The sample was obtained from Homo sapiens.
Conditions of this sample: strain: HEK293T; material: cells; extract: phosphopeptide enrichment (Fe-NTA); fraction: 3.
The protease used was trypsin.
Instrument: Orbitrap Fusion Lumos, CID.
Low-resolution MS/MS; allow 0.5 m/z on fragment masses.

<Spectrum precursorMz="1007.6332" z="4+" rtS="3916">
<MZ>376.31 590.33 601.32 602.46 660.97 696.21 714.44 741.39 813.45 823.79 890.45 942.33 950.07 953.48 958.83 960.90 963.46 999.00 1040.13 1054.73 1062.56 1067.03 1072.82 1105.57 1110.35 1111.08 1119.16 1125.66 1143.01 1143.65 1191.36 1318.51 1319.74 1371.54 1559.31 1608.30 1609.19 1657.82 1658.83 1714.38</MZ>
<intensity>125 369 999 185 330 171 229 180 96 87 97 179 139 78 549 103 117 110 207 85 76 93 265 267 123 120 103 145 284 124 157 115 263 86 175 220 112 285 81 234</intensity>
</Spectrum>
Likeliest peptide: no confident match
Precursor neutral mass: 4026.504 Da